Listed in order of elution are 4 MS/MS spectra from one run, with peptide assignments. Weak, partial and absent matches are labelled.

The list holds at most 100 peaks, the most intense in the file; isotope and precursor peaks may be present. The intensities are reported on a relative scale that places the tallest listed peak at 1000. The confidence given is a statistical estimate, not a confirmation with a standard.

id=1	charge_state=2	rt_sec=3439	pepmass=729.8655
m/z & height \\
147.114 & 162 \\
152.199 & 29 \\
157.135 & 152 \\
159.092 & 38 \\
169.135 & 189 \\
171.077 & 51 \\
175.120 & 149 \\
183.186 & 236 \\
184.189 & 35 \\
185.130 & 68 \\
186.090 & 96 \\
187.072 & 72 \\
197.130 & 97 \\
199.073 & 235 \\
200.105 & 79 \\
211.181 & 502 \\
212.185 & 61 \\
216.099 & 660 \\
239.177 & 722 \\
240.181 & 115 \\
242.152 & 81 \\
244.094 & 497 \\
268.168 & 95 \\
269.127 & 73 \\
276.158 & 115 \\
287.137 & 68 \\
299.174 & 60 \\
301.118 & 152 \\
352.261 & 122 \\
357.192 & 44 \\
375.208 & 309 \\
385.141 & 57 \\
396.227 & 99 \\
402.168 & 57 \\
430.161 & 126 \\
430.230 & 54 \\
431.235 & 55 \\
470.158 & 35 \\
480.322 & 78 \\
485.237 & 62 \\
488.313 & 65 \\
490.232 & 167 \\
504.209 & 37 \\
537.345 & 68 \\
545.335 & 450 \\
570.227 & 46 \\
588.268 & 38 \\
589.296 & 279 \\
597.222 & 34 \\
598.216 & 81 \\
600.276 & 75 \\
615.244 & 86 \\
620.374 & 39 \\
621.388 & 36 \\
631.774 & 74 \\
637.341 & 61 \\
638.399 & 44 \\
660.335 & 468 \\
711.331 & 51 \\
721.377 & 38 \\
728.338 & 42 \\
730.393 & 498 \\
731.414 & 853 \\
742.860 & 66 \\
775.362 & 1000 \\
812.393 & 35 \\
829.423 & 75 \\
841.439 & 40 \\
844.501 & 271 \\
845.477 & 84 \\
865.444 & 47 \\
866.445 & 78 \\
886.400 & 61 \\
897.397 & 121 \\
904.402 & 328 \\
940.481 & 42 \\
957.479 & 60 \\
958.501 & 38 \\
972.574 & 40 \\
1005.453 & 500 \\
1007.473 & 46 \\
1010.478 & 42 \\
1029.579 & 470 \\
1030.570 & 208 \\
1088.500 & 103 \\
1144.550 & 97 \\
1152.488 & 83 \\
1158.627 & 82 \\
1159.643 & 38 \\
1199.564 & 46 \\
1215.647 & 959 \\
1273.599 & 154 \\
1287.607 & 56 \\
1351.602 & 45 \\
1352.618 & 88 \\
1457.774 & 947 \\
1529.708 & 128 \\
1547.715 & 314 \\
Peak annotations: 147.11 = y1, 276.16 = y2, 488.31 = y4, 545.34 = y5, 844.50 = y7, 1029.58 = y9, 1158.63 = y10, 1215.65 = y11, 244.09 = b2, 301.12 = b3, 430.16 = b4, 615.24 = b6, 598.22 = b6-NH3, 216.10 = a2, 402.17 = a4, 299.17 = internal-GQI, 159.09 = imm(W)
ID: [Carbamidomethyl]-GEGEGQIWGLVEK
P(correct): 0.55
Other possibilities: GE[Carbamidomethyl]GEGQIWGLVEK (0.10)
The peaks do not settle the modification site.

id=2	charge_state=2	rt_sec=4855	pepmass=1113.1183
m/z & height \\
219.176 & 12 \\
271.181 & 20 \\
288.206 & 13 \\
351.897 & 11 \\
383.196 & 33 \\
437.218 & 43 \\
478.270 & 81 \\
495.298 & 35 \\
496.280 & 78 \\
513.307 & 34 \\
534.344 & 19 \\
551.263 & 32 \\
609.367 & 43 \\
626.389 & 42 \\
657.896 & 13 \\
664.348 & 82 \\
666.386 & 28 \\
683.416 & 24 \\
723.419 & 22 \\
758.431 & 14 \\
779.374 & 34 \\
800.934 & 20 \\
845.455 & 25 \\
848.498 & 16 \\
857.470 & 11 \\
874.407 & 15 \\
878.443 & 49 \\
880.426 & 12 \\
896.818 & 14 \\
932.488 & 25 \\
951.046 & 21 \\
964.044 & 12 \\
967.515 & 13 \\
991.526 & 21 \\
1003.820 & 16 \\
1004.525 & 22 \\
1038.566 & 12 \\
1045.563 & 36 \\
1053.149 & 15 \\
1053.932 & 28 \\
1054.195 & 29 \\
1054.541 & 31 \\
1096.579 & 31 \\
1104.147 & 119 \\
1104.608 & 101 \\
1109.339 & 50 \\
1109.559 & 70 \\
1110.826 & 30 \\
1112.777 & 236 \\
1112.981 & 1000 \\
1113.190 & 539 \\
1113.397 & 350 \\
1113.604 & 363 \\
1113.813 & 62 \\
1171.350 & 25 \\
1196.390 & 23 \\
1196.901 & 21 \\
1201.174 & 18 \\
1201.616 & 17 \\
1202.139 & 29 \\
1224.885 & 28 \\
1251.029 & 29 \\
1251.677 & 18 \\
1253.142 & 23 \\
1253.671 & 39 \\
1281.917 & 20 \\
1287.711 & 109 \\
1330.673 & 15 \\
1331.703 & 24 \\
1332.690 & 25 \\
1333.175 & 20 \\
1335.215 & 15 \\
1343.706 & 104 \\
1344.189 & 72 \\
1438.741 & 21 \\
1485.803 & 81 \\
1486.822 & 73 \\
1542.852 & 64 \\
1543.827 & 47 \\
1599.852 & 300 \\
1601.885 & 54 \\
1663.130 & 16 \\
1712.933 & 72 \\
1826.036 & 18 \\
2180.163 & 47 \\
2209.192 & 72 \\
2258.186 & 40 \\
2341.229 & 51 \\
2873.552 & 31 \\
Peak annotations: no ion series assigned
ID: unknown

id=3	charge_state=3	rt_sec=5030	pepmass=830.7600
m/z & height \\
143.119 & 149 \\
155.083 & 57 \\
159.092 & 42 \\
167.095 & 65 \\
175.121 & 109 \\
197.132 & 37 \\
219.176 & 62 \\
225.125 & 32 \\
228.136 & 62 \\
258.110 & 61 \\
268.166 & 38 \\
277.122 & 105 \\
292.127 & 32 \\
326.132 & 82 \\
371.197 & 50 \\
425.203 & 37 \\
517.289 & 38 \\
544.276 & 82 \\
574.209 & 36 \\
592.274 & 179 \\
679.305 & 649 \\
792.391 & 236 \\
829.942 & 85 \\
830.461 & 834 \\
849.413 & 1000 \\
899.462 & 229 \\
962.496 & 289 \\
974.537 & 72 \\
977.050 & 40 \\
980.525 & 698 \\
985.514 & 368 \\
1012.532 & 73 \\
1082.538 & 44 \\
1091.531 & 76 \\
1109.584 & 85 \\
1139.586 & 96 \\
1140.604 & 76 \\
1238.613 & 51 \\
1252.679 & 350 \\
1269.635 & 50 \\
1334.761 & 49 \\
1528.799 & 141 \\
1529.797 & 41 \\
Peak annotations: 175.12 = y1, 592.27 = y5, 679.31 = y6, 792.39 = y7, 849.41 = y8, 425.20 = y8^2, 962.50 = y9, 1091.53 = y10, 1238.61 = y11, 292.13 = b3, 985.51 = b9, 1139.59 = b11, 1252.68 = b12, 1528.80 = b14, 974.54 = y18-NH3^2, 155.08 = internal-PG, 268.17 = internal-IPG, 277.12 = internal-FE, 544.28 = internal-PGIFE, 1529.80 = b14 isotope
ID: SGFSFGFK[Methyl]IPGIFELGISSQSDR
P(correct): 0.80
Other possibilities: n/a

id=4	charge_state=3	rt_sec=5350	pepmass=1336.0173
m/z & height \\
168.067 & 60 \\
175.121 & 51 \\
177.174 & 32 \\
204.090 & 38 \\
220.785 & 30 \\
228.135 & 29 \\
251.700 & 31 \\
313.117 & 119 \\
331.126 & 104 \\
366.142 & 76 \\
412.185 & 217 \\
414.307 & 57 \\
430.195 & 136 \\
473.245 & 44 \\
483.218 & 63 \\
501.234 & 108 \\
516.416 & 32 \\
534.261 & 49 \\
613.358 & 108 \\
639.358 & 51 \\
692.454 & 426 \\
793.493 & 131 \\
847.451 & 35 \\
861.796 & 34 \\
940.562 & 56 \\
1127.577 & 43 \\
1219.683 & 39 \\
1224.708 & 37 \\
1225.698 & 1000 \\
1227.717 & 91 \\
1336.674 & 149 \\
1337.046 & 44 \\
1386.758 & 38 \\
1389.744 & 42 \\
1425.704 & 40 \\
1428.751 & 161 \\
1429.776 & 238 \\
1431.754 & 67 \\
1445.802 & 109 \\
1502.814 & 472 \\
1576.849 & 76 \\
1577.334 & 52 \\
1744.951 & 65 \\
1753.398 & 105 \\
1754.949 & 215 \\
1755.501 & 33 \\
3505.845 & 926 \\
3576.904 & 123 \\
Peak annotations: 175.12 = y1, 692.45 = y6, 793.49 = y7, 940.56 = y8, 1225.70 = y11, 613.36 = y11^2, 1445.80 = y13, 1502.81 = y14, 3505.85 = y32, 1753.40 = y32^2, 3576.90 = y33, 331.13 = b3, 430.20 = b4, 501.23 = b5, 1428.75 = y13-NH3, 313.12 = b3-H2O, 412.19 = b4-H2O, 483.22 = b5-H2O, 228.14 = internal-LN, 534.26 = internal-PSTFT
ID: [Carbamidomethyl]-GDTVAPGAEGLLNLRPDDFVFYVGGYPSTFTPPPLLR
P(correct): 0.25
Other possibilities: GD[Carbamidomethyl]TVAPGAEGLLNLRPDDFVFYVGGYPSTFTPPPLLR (0.05)
The peaks do not settle the modification site.

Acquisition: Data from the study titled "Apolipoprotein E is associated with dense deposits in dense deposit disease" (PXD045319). The biological material was derived from Homo sapiens. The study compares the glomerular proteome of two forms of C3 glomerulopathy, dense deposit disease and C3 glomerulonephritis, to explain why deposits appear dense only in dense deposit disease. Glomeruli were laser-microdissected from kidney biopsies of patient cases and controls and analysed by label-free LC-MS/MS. Recorded for this sample: material: laser-microdissected glomeruli (FFPE kidney biopsy); clinical group: C3 glomerulonephritis. Protease used: trypsin.